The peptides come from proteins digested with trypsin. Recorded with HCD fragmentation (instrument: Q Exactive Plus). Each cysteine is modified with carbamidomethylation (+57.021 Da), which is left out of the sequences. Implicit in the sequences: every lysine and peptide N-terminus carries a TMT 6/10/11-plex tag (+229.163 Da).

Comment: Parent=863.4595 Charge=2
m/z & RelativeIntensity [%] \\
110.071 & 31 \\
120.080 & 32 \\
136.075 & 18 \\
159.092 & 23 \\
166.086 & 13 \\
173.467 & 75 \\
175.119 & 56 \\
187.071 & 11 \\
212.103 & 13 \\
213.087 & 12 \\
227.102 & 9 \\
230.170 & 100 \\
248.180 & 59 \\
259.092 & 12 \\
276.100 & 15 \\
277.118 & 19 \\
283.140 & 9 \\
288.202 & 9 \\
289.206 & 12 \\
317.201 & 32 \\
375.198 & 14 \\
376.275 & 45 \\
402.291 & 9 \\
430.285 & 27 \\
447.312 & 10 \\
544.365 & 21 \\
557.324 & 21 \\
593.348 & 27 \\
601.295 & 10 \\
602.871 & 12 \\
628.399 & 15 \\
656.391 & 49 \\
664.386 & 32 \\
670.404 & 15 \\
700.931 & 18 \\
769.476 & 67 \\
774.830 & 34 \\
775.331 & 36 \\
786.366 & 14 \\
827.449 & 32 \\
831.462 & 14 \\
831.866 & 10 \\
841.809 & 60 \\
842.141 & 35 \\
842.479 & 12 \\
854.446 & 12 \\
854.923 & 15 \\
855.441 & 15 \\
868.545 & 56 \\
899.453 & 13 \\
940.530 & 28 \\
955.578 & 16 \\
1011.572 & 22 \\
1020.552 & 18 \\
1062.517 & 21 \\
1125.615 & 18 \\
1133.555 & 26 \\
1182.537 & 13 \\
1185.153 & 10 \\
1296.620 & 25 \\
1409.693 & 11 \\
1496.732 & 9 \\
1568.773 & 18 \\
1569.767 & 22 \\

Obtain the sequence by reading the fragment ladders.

For the precursor at m/z 863.4595 in charge state 2+, the neutral mass is 1724.904 Da.

The y ladder begins at 19.018 (water plus a proton) and is read from the C-terminus:
y1 175.119: +156.101 = R
y3 375.198: +200.079 = a gap, perhaps A + E
y5 601.295: +226.097 = a gap, perhaps E + P
y7 786.366: +185.071 = a gap, perhaps A + N, or G + Q
y8 899.453: +113.087 = L/I
y9 1062.517: +163.064 = Y
y10 1133.555: +71.038 = A
y11 1296.620: +163.065 = Y
y12 1409.693: +113.073 = L/I
Difference between MH+ and the last y ion: 316.22 = S with the terminal +229.16

b ions in order from the N-terminus, measured from a proton (1.007):
b1 317.201: +316.194 = S with the terminal +229.16
b2 430.285: +113.084 = L/I
b3 593.348: +163.063 = Y
b4 664.386: +71.038 = A
b5 827.449: +163.063 = Y
b6 940.530: +113.081 = L/I
b7 1011.572: +71.042 = A
b8 1125.615: +114.043 = N

Result: SLYAYLAN<gap 226.097><gap 200.079>R, incomplete where a mass is shown. Read L as L or I.

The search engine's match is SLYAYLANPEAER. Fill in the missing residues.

PE weighs 226.095, for the gap of 226.097.
AE weighs 200.080, for the gap of 200.079.
Whole peptide: calculated 1724.894 Da, measured 1724.904.

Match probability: 0.90
Assigned peaks: immonium Y at 136.075, y_1+ at 175.119, intact tag at 230.170, internal-ANP at 283.140, a_1+ at 289.206, b_1+ at 317.201, y_3+ at 375.198, a_2+ at 402.291, b_2+ at 430.285, b_3+ at 593.348, y_5+ at 601.295, b_4+ at 664.386, y_7+ at 786.366, b_5+ at 827.449, parent-H2O++ at 854.446, y_8+ at 899.453, b_6+ at 940.530, b_7+ at 1011.572, y_9+ at 1062.517, b_8+ at 1125.615, y_10+ at 1133.555, y_11+ at 1296.620, y_12+ at 1409.693